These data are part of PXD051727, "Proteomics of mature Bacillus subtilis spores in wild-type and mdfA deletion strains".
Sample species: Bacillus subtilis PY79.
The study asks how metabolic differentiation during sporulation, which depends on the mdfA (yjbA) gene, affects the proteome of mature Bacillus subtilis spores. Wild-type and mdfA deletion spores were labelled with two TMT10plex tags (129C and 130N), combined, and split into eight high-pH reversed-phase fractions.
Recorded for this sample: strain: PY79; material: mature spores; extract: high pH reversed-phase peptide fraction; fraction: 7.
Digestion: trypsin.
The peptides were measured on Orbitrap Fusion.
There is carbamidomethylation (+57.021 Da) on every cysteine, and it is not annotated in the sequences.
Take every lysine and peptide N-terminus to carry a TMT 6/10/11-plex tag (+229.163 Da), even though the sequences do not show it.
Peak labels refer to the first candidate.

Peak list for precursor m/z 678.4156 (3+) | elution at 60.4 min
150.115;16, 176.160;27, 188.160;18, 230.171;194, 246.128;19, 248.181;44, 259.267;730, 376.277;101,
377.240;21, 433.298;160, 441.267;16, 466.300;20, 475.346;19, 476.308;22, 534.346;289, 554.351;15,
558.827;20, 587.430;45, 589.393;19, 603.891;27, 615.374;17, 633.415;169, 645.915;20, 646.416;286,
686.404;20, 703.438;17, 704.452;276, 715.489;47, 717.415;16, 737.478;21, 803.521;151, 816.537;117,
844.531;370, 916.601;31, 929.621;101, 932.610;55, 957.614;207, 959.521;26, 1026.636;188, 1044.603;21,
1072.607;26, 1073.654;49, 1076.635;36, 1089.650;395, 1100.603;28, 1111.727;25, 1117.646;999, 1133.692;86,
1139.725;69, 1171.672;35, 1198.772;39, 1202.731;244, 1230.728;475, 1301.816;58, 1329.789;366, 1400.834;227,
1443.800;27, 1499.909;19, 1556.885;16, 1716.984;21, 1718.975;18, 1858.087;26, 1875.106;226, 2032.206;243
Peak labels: b5 (1117.646), b6 (1230.728), a5 (1089.650), b3 (844.531), b7 (1329.789), y3 (534.346), y5 (704.452), a6 (1202.731), b8 (1400.834), b4 (957.614), intact tag (230.171), y4 (633.415), y2 (433.298), y6 (803.521), a3 (816.537), a4 (929.621), y1 (376.277), b2 (715.489), b1 (587.430), y8 (1076.635), y7 (916.601), b9 (1499.909)
Candidate: KQEICIVAVTGK
Chance of being right: 0.99
PTMs: only the fixed ones; Chemical formula: C82[13C]12H164N19[15N]3O24S; Precursor error: -3.6 ppm; From protein: 5-deoxy-glucuronate isomerase (iolB, P42413); Location: 52-63; Species: Bacillus subtilis; Residues whose order the peaks leave open: none